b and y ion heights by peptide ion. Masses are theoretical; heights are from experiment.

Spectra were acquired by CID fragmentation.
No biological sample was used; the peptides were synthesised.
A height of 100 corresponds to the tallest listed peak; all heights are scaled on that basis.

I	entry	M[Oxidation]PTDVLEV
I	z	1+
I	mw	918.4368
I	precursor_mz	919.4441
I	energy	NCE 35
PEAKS
m=346.143 h=2 [b(3)]
m=360.213 h=3 [y(3)]
m=459.281 h=1 [y(4)]
m=461.170 h=11 [b(4)]
m=560.238 h=42 [b(5)]
m=574.308 h=2 [y(5)]
m=673.323 h=58 [b(6)]
m=675.356 h=5 [y(6)]
m=772.409 h=2 [y(7)]
m=802.365 h=100 [b(7)]
$$$$

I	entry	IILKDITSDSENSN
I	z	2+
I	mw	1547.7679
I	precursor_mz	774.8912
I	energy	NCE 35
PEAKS
m=220.093 h=1 [y(2)]
m=227.175 h=2 [b(2)]
m=334.136 h=7 [y(3)]
m=340.259 h=5 [b(3)]
m=463.178 h=3 [y(4)]
m=468.354 h=5 [b(4)]
m=500.290 h=1 [b(9)(2+)]
m=550.210 h=16 [y(5)]
m=583.381 h=7 [b(5)]
m=605.265 h=1 [y(11)(2+)]
m=608.327 h=2 [b(11)(2+)]
m=661.807 h=23 [y(12)(2+)]
m=665.237 h=29 [y(6)]
m=665.348 h=29 [b(12)(2+)]
m=696.465 h=78 [b(6)]
m=708.864 h=100 [b(13)(2+)]
m=718.349 h=4 [y(13)(2+)]
m=752.269 h=56 [y(7)]
m=797.513 h=63 [b(7)]
m=853.317 h=55 [y(8)]
m=884.545 h=29 [b(8)]
m=966.401 h=3 [y(9)]
m=999.572 h=41 [b(9)]
m=1081.428 h=10 [y(10)]
m=1086.604 h=13 [b(10)]
m=1209.523 h=8 [y(11)]
m=1215.647 h=26 [b(11)]
m=1322.607 h=12 [y(12)]
m=1329.690 h=16 [b(12)]
m=1416.722 h=4 [b(13)]
m=1435.691 h=1 [y(13)]
$$$$

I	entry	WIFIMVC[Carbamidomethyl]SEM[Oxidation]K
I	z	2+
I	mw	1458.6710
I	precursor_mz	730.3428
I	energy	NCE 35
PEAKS
m=294.148 h=4 [y(2)]
m=300.171 h=23 [b(2)]
m=335.630 h=1 [y(5)(2+)]
m=385.165 h=1 [y(6)(2+)]
m=423.191 h=4 [y(3)]
m=447.239 h=26 [b(3)]
m=450.685 h=1 [y(7)(2+)]
m=507.227 h=1 [y(8)(2+)]
m=510.223 h=19 [y(4)]
m=560.323 h=16 [b(4)]
m=580.761 h=11 [y(9)(2+)]
m=637.303 h=2 [y(10)(2+)]
m=670.253 h=37 [y(5)]
m=691.364 h=21 [b(5)]
m=769.322 h=39 [y(6)]
m=790.432 h=22 [b(6)]
m=900.362 h=61 [y(7)]
m=950.463 h=13 [b(7)]
m=1013.446 h=32 [y(8)]
m=1037.495 h=5 [b(8)]
m=1160.515 h=100 [y(9)]
m=1166.537 h=2 [b(9)]
m=1273.599 h=2 [y(10)]
m=1313.573 h=6 [b(10)]
$$$$

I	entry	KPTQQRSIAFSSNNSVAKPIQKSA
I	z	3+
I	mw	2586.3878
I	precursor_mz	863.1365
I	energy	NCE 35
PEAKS
m=292.164 h=1 [b(5)(2+)]
m=305.182 h=7 [y(3)]
m=327.203 h=2 [b(3)]
m=370.214 h=1 [b(6)(2+)]
m=386.240 h=1 [y(7)(2+)]
m=413.730 h=1 [b(7)(2+)]
m=421.758 h=3 [y(8)(2+)]
m=433.241 h=5 [y(4)]
m=455.261 h=2 [b(4)]
m=470.272 h=5 [b(8)(2+)]
m=471.293 h=1 [y(9)(2+)]
m=505.791 h=8 [b(9)(2+)]
m=546.325 h=2 [y(5)]
m=579.325 h=14 [b(10)(2+)]
m=583.320 h=3 [b(5)]
m=622.841 h=12 [b(11)(2+)]
m=643.377 h=55 [y(6)]
m=666.357 h=19 [b(12)(2+)]
m=672.367 h=6 [y(13)(2+)]
m=715.884 h=9 [y(14)(2+)]
m=723.378 h=24 [b(13)(2+)]
m=739.421 h=8 [b(6)]
m=771.472 h=31 [y(7)]
m=780.400 h=33 [b(14)(2+)]
m=789.418 h=7 [y(15)(2+)]
m=823.916 h=33 [b(15)(2+)]
m=824.936 h=17 [y(16)(2+)]
m=826.453 h=7 [b(7)]
m=842.509 h=53 [y(8)]
m=873.450 h=36 [b(16)(2+)]
m=881.478 h=2 [y(17)(2+)]
m=908.969 h=38 [b(17)(2+)]
m=924.994 h=5 [y(18)(2+)]
m=939.537 h=11 [b(8)]
m=941.578 h=16 [y(9)]
m=973.016 h=100 [b(18)(2+)]
m=1003.045 h=4 [y(19)(2+)]
m=1010.574 h=13 [b(9)]
m=1021.543 h=7 [b(19)(2+)]
m=1028.610 h=19 [y(10)]
m=1067.074 h=3 [y(20)(2+)]
m=1078.085 h=47 [b(20)(2+)]
m=1131.104 h=5 [y(21)(2+)]
m=1142.114 h=84 [b(21)(2+)]
m=1142.653 h=84 [y(11)]
m=1157.643 h=10 [b(10)]
m=1181.627 h=12 [y(22)(2+)]
m=1230.154 h=25 [y(23)(2+)]
m=1244.675 h=4 [b(11)]
m=1249.677 h=1 [b(23)(2+)]
m=1256.696 h=5 [y(12)]
m=1331.707 h=2 [b(12)]
m=1343.728 h=4 [y(13)]
m=1430.760 h=6 [y(14)]
m=1445.750 h=2 [b(13)]
m=1559.792 h=2 [b(14)]
m=1577.828 h=1 [y(15)]
m=1648.865 h=1 [y(16)]
m=1745.893 h=1 [b(16)]
m=1816.930 h=1 [b(17)]
m=1848.981 h=1 [y(18)]
m=1945.025 h=1 [b(18)]
$$$$

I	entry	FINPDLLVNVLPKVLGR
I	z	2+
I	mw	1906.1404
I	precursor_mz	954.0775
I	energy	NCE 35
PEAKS
m=345.224 h=8 [y(3)]
m=375.203 h=5 [b(3)]
m=441.300 h=1 [y(8)(2+)]
m=444.293 h=5 [y(4)]
m=472.255 h=1 [b(4)]
m=498.322 h=2 [y(9)(2+)]
m=547.856 h=1 [y(10)(2+)]
m=572.388 h=4 [y(5)]
m=587.282 h=9 [b(5)]
m=604.398 h=2 [y(11)(2+)]
m=660.940 h=12 [y(12)(2+)]
m=669.441 h=82 [y(6)]
m=700.366 h=10 [b(6)]
m=718.453 h=3 [y(13)(2+)]
m=732.435 h=1 [b(13)(2+)]
m=766.980 h=100 [y(14)(2+)]
m=782.525 h=42 [y(7)]
m=813.451 h=11 [b(7)]
m=824.001 h=68 [y(15)(2+)]
m=838.511 h=2 [b(15)(2+)]
m=880.543 h=6 [y(16)(2+)]
m=881.593 h=18 [y(8)]
m=912.519 h=13 [b(8)]
m=995.636 h=57 [y(9)]
m=1026.562 h=4 [b(9)]
m=1094.704 h=50 [y(10)]
m=1125.630 h=14 [b(10)]
m=1207.788 h=30 [y(11)]
m=1238.714 h=14 [b(11)]
m=1320.873 h=13 [y(12)]
m=1335.767 h=1 [b(12)]
m=1435.900 h=2 [y(13)]
m=1463.862 h=1 [b(13)]
m=1532.952 h=13 [y(14)]
m=1562.930 h=6 [b(14)]
m=1646.995 h=2 [y(15)]
m=1676.015 h=2 [b(15)]
m=1733.036 h=1 [b(16)]
m=1760.079 h=1 [y(16)]
$$$$

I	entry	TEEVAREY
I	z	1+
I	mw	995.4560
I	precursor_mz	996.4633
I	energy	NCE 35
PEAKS
m=311.124 h=1 [y(2)]
m=360.140 h=8 [b(3)]
m=459.209 h=7 [b(4)]
m=467.225 h=6 [y(3)]
m=530.246 h=3 [b(5)]
m=538.262 h=5 [y(4)]
m=637.330 h=68 [y(5)]
m=686.347 h=43 [b(6)]
m=766.373 h=100 [y(6)]
m=815.389 h=38 [b(7)]
m=895.416 h=4 [y(7)]
$$$$

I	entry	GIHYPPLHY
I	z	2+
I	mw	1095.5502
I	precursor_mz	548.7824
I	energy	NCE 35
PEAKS
m=171.113 h=1 [b(2)]
m=182.081 h=3 [y(1)]
m=236.121 h=1 [b(4)(2+)]
m=265.142 h=1 [y(4)(2+)]
m=308.172 h=39 [b(3)]
m=313.668 h=1 [y(5)(2+)]
m=319.140 h=13 [y(2)]
m=333.174 h=1 [b(6)(2+)]
m=389.716 h=1 [b(7)(2+)]
m=395.200 h=1 [y(6)(2+)]
m=432.224 h=1 [y(3)]
m=458.245 h=91 [b(8)(2+)]
m=463.730 h=81 [y(7)(2+)]
m=471.235 h=41 [b(4)]
m=520.272 h=3 [y(8)(2+)]
m=529.277 h=5 [y(4)]
m=568.288 h=2 [b(5)]
m=626.330 h=100 [y(5)]
m=665.341 h=1 [b(6)]
m=778.425 h=22 [b(7)]
m=789.393 h=40 [y(6)]
m=915.484 h=3 [b(8)]
m=926.452 h=3 [y(7)]
m=1039.536 h=1 [y(8)]
$$$$

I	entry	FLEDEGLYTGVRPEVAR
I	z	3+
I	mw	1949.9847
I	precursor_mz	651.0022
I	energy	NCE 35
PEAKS
m=246.156 h=1 [y(2)]
m=261.160 h=9 [b(2)]
m=286.164 h=1 [y(5)(2+)]
m=345.224 h=1 [y(3)]
m=364.214 h=1 [y(6)(2+)]
m=390.202 h=2 [b(3)]
m=442.259 h=3 [y(8)(2+)]
m=474.267 h=1 [y(4)]
m=492.783 h=6 [y(9)(2+)]
m=505.229 h=3 [b(4)]
m=571.320 h=2 [y(5)]
m=574.315 h=13 [y(10)(2+)]
m=630.857 h=3 [y(11)(2+)]
m=634.272 h=5 [b(5)]
m=659.367 h=19 [y(12)(2+)]
m=691.293 h=1 [b(6)]
m=723.889 h=12 [y(13)(2+)]
m=727.421 h=1 [y(6)]
m=739.370 h=1 [b(13)(2+)]
m=781.402 h=28 [y(14)(2+)]
m=803.891 h=1 [b(14)(2+)]
m=804.377 h=2 [b(7)]
m=826.489 h=1 [y(7)]
m=845.923 h=100 [y(15)(2+)]
m=853.425 h=1 [b(15)(2+)]
m=883.511 h=1 [y(8)]
m=888.944 h=1 [b(16)(2+)]
m=902.465 h=6 [y(16)(2+)]
m=967.441 h=1 [b(8)]
m=984.559 h=1 [y(9)]
m=1068.488 h=1 [b(9)]
m=1125.510 h=1 [b(10)]
m=1147.622 h=1 [y(10)]
m=1224.578 h=1 [b(11)]
$$$$